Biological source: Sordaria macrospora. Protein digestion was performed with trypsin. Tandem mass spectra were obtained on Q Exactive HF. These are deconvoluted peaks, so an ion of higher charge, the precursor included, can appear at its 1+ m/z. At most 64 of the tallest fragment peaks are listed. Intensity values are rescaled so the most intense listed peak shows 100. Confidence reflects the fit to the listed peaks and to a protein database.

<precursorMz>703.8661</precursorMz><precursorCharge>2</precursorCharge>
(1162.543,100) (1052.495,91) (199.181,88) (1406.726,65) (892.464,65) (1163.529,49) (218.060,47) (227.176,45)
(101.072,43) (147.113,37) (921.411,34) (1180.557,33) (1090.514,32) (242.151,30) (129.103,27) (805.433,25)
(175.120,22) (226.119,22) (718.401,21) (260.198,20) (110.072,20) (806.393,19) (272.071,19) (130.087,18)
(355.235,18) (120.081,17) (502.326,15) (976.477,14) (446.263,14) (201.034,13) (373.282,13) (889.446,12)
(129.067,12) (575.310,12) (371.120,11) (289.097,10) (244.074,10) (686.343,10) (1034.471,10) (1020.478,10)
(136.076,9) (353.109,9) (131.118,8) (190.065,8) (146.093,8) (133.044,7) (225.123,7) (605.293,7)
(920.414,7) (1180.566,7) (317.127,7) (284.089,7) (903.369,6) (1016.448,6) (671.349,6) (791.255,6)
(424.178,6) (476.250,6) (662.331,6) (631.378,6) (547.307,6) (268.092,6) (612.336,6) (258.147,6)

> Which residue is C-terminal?
Lysine, symbol K.

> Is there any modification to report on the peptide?
Yes; carbamidomethylation on C4.

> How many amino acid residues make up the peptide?
12 residues.

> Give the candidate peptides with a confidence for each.
* ILQC(cam)SSSEELLK, confident, 99%

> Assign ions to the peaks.
immonium Q at 101.07; y1-H2O at 129.10; y1-NH3 at 130.09; immonium C(cam) at 133.04; y1 at 147.11; a2 at 199.18; b2 at 227.18; LQ internal at 242.15; y2 at 260.20; QC(cam) internal at 289.10; b3 at 355.24; y3 at 373.28; y4 at 502.33; y6 at 718.40; y7 at 805.43; y8 at 892.46; y9 at 1052.50; y10-H2O at 1162.54; y10-NH3 at 1163.53; y10 at 1180.56; precursor at 1406.73